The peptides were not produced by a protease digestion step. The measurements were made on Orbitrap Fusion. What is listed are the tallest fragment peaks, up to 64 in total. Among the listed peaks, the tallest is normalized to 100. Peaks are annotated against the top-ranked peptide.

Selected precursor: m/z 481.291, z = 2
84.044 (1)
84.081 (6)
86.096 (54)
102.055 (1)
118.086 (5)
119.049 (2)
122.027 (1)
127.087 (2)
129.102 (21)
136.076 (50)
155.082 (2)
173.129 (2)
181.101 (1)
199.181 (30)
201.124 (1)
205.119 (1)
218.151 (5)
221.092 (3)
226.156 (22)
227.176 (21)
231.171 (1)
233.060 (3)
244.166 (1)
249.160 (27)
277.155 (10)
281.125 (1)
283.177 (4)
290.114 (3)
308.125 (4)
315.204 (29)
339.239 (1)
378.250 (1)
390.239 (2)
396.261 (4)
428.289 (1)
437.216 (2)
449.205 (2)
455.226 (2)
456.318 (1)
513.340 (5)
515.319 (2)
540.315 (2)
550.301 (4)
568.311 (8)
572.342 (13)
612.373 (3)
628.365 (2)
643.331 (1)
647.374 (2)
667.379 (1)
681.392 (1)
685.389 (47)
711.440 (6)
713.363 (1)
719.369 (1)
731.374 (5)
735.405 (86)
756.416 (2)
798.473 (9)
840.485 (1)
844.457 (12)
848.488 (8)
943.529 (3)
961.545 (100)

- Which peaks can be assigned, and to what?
  84.08 = immonium K-NH3, 86.10 = immonium L/I, 136.08 = immonium Y, 199.18 = a2, 201.12 = y2-NH3, 218.15 = y2, 221.09 = YG internal, 226.16 = PK internal, 227.18 = b2, 249.16 = y5-H2O++, 290.11 = YGS-H2O internal, 308.13 = YGS internal, 315.20 = y3, 339.24 = IPK internal, 390.24 = b3, 428.29 = y4, 515.32 = y5, 572.34 = y6, 647.37 = b6, 735.41 = y7, 848.49 = y8

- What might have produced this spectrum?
  LLYGSIPKA - 0.99
Apparently also in the isolation window: YLGDGPKLV (2+), giving 118.09 = y1, 231.17 = y2, 277.16 = b2, 449.21 = b4, 456.32 = y4, 513.34 = y5, 628.37 = y6, 685.39 = y7, 731.37 = b7, 798.47 = y8, 844.46 = b8